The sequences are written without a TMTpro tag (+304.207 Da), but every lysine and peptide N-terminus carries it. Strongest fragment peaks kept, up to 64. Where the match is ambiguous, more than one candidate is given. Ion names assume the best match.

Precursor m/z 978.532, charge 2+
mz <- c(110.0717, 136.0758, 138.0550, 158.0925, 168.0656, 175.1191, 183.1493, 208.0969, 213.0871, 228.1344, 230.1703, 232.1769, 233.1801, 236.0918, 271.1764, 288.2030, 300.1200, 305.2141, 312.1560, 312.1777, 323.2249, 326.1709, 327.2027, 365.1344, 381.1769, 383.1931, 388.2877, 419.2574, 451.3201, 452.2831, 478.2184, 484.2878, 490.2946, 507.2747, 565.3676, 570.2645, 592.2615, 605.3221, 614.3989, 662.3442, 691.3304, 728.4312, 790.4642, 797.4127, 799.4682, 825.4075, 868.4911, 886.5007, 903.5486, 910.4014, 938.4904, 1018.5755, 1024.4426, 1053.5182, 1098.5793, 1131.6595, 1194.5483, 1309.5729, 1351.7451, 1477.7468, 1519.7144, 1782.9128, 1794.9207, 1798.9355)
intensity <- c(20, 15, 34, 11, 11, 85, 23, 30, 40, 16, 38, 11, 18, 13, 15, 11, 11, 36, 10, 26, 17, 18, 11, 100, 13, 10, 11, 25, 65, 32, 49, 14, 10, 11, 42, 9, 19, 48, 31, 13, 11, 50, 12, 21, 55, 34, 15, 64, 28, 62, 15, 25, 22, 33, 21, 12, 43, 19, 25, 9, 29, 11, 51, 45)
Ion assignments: {"imm(Y)": 136.0758, "intact tag": 305.2141, "b1": 419.2574, "y1": 451.3201, "b2": 490.2946, "b3": 605.3221, "b4": 662.3442, "y4": 790.4642, "a5": 797.4127, "b5": 825.4075, "y5": 903.5486, "b6": 938.4904, "y6": 1018.5755, "b7": 1053.5182, "y7": 1131.6595, "y9": 1351.7451}
Best match: NADGYIDLD[Dehydrated]ELK
Estimated confidence: about even
Other candidates: NADGYIDLDE[Dehydrated]LK - less likely
Protein: Troponin C, slow skeletal and cardiac muscles (TNNC1, P63316)
Organism: Homo sapiens
Observed mass: 1955.049 Da

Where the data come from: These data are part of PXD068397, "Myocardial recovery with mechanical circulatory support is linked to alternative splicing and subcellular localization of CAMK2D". The analysed material came from Homo sapiens. Cleavage enzyme: trypsin. Instrument = Q Exactive HF-X. These are deconvoluted peaks, so an ion of higher charge, the precursor included, can appear at its 1+ m/z.